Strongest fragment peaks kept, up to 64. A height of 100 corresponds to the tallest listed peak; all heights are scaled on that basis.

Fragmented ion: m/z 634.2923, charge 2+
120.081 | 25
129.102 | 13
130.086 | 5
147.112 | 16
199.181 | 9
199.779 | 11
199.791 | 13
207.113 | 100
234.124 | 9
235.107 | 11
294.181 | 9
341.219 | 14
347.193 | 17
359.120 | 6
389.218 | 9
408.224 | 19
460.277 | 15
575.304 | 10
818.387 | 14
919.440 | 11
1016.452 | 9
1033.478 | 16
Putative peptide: SFNTNEDIAEK (very strong, 99%)
Share of listed intensity explained: 74%
Backbone bonds with an ion: 7 of 10
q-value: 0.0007
Cleavage: one end was not made by the enzyme
Stretches of unproven order: S1-F2, N5-E6, A9-E10
Assigned peaks:
120.081 | 25 = imm(F)
129.102 | 13 = y1-H2O
130.086 | 5 = y1-NH3
147.112 | 16 = y1
199.181 | 9 = none
199.779 | 11 = none
199.791 | 13 = none
207.113 | 100 = a2
234.124 | 9 = none
235.107 | 11 = b2
294.181 | 9 = none
341.219 | 14 = none
347.193 | 17 = y3
359.120 | 6 = internal NED
389.218 | 9 = none
408.224 | 19 = none
460.277 | 15 = y4
575.304 | 10 = y5
818.387 | 14 = y7
919.440 | 11 = y8
1016.452 | 9 = y9-NH3
1033.478 | 16 = y9

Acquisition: The digestion used trypsin.